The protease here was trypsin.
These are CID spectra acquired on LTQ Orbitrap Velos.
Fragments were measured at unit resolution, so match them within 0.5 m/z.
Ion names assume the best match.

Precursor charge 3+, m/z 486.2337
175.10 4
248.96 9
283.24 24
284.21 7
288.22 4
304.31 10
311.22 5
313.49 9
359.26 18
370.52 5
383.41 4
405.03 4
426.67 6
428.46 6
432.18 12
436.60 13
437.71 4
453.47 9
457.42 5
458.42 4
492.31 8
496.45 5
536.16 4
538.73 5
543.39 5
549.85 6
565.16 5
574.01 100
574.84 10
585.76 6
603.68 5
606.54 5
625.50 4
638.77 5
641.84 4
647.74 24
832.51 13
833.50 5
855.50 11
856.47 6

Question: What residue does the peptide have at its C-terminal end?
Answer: Arginine [R].

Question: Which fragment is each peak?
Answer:
m/z 175.10: y1 +R
m/z 288.22: y2 +I
m/z 496.45: y4 +HA
m/z 248.96: y4 2+
m/z 625.50: y5 +E
m/z 313.49: y5 2+
m/z 855.50: y7 +DD
m/z 492.31: y8 2+ +K
m/z 574.01: y9 2+ +Y
m/z 647.74: y10 2+ +F
m/z 432.18: y10 3+
m/z 311.22: b2 +YF
m/z 832.51: b6
m/z 549.85: b8 2+ +EH
m/z 641.84: b10 2+ +AI
m/z 304.31: y5-H2O 2+
m/z 283.24: a2
m/z 359.26: y3 or b5 2+
m/z 833.50: b6 13C
m/z 856.47: y7 13C

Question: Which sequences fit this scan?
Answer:
1) YFYKDDEHAIR, 99%

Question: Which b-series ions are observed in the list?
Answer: b2, b6, b8 and b10.